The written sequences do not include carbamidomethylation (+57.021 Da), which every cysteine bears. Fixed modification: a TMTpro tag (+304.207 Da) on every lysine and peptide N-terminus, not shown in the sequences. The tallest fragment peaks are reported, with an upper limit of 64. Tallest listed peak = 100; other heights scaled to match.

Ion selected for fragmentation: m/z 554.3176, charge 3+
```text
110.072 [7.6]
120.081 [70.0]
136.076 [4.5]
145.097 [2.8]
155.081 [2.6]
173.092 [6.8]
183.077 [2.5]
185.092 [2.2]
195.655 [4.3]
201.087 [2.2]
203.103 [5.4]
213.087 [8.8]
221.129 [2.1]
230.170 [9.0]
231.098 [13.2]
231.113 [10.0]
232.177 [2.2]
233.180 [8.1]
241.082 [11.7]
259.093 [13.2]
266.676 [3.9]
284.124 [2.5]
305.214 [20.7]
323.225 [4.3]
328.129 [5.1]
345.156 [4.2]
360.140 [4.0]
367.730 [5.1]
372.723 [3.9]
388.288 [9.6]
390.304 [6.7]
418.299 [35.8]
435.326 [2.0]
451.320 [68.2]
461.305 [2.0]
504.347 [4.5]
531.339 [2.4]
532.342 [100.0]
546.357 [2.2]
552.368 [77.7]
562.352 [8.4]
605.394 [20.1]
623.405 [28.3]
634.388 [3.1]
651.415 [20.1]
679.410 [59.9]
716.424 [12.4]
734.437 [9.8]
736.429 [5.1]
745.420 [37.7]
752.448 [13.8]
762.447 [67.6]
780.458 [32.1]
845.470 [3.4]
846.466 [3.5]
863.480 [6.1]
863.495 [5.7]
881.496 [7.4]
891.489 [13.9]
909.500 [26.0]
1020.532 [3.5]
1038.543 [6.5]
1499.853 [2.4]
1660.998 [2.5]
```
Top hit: LNFTEEATK
Confidence in the match: 99%
Modified residues: only the fixed ones
Formula: C62[13C]14H123N13[15N]4O23
Theoretical neutral mass: 1659.9329 Da
Explained intensity: 81%
Cleavages seen: 8 of 8
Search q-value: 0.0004
Organism: Python bivittatus
Neutral mass: 1659.931 Da
Order not fixed by the main ion series: none
Ion assignments:
* 532.342 = b2
* 552.368 = y2
* 120.081 = F immonium
* 451.320 = y1
* 762.447 = b4-H2O
* 679.410 = b3
* 418.299 = b1
* 780.458 = b4
* 623.405 = y3
* 909.500 = b5
* 305.214 = intact tag
* 605.394 = y3-H2O
* 651.415 = a3
* 891.489 = b5-H2O
* 752.448 = y4
* 259.093 = int. EE
* 231.098 = int. TE
* 241.082 = int. EE-H2O
* 734.437 = y4-H2O
* 213.087 = int. TE-H2O
* 881.496 = y5
* 173.092 = int. AT
* 390.304 = a1
* 1038.543 = b6
* 863.480 = y5-H2O
* 203.103 = int. TE-CO
* 504.347 = a2
* 360.140 = int. TEE
* 1020.532 = b6-H2O
* 145.097 = int. AT-CO
* 155.081 = int. AT-H2O
* 183.077 = int. EA-H2O
* 201.087 = int. EA

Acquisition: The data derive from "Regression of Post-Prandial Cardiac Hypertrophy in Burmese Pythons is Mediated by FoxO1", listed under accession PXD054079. Taxon: Python bivittatus. Conditions of this sample: material: heart ventricle tissue; mixed: pooled feeding timepoints (TMT multiplex). Proteins were digested with trypsin. Source instrument: Q Exactive HF-X. Peaks come from MaxQuant's processed lists, in which most multiply charged fragments are given as 1+.